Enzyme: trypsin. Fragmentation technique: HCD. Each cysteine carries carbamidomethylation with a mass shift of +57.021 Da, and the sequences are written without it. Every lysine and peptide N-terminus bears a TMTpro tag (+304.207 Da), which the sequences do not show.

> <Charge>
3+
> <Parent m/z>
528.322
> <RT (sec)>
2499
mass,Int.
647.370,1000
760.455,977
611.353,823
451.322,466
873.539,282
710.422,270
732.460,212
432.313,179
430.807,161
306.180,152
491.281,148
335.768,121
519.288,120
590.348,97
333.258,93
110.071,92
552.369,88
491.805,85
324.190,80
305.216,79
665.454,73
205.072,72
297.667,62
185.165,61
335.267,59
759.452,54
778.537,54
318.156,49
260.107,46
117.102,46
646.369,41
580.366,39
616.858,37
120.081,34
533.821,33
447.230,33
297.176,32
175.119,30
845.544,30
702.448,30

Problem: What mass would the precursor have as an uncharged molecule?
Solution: Neutral mass = 3 × (m/z − 1.00728) = 1581.944 Da.

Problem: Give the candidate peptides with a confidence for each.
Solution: GEVGLLVCK (confidence 99%)

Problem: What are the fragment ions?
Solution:
b4 647.370
b5 760.455
y2 611.353
y1 451.322
b6 873.539
y3 710.422
a5 732.460
y2^2 306.180
b2 491.281
b3 590.348
tag ion 305.216
y2-NH3^2 297.667
int. VC 260.107
a6 845.544

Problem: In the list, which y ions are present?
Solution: y1, y2 and y3.

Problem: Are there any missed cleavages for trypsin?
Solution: None were missed.

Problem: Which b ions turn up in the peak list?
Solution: b2, b3, b4, b5 and b6.

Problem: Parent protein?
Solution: Long-chain fatty acid transport protein 2 (Slc27a2, O35488), residues 420 to 428.